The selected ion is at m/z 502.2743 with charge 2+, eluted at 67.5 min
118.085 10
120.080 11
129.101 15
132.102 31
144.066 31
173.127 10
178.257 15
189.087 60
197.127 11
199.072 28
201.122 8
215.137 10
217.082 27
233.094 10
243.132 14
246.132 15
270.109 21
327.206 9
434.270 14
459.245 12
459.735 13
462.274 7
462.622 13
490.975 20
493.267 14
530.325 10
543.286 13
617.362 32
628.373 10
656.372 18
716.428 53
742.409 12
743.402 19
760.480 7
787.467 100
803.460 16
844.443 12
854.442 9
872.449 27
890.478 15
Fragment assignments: y7 = 787.467, a2 = 189.087, y6 = 716.428, y5 = 617.362, y1 = 132.102, b2-H2O = 199.072, b2 = 217.082, b8 = 872.449, b3-H2O = 270.109, b7 = 743.402, b6 = 656.372, precursor-H2O++ = 493.267, y2-H2O = 243.132, b5 = 543.286, a6 = 628.373, internal LS-CO = 173.127, b8-H2O = 854.442, internal LS = 201.122
Top hit: DTAVRLSEL (99%)
Elemental formula: C42H74N12O16
Theoretical neutral mass: 1002.5346 Da
Cleavages seen: 7 of 8
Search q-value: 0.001
Taxon: Homo sapiens
Precursor neutral mass: 1002.534 Da
Order not fixed by the main ion series: D1-T2

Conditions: Sample source (organism): Homo sapiens. The peptides under study were measured in the absence of a protease digestion step. The peptide ions were fragmented by HCD.